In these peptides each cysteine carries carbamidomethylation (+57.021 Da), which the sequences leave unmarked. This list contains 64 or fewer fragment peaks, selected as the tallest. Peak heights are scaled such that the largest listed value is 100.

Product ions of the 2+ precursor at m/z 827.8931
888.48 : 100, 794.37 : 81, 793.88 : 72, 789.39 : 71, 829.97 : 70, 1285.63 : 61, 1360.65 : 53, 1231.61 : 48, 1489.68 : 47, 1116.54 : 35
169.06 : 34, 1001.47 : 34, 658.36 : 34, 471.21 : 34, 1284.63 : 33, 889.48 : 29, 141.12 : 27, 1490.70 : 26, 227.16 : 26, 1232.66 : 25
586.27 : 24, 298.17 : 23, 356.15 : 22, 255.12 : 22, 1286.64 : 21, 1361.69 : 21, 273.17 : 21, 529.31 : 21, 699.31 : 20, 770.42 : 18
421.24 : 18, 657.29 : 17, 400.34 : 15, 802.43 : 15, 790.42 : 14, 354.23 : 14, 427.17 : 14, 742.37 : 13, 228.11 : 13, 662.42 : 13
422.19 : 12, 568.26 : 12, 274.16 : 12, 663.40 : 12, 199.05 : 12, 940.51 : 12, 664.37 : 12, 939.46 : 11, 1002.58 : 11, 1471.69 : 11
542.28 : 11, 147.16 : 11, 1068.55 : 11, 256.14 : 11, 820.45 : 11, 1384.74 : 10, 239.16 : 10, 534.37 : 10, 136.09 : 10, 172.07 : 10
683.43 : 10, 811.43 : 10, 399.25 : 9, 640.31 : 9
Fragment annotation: 147.16 y1, 421.24 y3, 534.37 y4, 662.42 y5, 742.37 y12²⁺, 172.07 b2, 273.17 b3, 255.12 b3-H2O, 354.23 b4-H2O, 699.31 b7-H2O, 802.43 a8, 136.09 imm(Y)
Match: GNTVSEEIYQINCK (confidence 90%)
PTMs: only the fixed ones | Formula: C69H111N19O26S | Monoisotopic mass: 1653.7668 Da | Bond coverage: 6 of 13 | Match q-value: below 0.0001 | Source protein: Small ribosomal subunit protein eS6 (rps6e, A9A110) | Position in protein: 96-109 | Protein's organism: Nitrosopumilus maritimus

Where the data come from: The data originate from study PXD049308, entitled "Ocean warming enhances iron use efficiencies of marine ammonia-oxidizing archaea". Source species: Nitrosopumilus maritimus SCM1. Experimental condition: strain: SCM1; material: whole cells; medium: trace metal clean medium with 1 mM ammonia. Digestion: trypsin. The mass spectrometer was Orbitrap Fusion. MS2 resolution: low (0.5 m/z tolerance).